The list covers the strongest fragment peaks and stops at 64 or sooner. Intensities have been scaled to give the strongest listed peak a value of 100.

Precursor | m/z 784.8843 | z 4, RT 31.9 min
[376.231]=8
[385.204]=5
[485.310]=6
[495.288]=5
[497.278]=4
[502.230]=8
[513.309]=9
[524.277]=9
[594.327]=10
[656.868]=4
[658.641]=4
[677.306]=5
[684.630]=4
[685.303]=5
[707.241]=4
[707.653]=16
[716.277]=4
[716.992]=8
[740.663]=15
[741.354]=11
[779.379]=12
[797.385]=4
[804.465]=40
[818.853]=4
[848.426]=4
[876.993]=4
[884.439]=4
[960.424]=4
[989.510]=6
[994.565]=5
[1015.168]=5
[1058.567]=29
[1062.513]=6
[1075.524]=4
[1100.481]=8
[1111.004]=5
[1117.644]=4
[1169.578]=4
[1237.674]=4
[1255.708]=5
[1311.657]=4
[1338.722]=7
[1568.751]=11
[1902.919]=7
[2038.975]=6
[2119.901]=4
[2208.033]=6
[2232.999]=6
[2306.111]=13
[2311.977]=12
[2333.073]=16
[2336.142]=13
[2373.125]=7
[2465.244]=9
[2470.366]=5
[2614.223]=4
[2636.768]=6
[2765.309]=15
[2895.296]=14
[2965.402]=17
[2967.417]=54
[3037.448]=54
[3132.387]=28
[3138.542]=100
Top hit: VAAEDWKKGDTFSC[Carbamidomethyl]MVGHEALPLAFTQK
Estimated probability: 90%
Mods: carbamidomethylation on C14
Formula: C140H214N36O42S2
Calculated monoisotopic mass: 3135.5158 Da
Mass error: -2.4 ppm
Bonds covered: 9 of 27
Protein: Immunoglobulin heavy constant alpha 1 (IGHA1, P01876)
Position in protein: 300-327
Taxon: Homo sapiens
Fragment annotation:
594.327: y(5)
804.465: y(7)
1117.644: y(10)
2465.244: y(22)
884.439: y(23)^3+
3037.448: y(27)
716.992: b(19)^3+
740.663: b(20)^3+
2333.073: b(21)
2614.223: b(24)
1237.674: y(11)-NH3

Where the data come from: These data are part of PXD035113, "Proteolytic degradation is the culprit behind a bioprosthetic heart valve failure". Sampled organism(s): Homo sapiens. Digestion: trypsin. The mass spectrometer was maXis.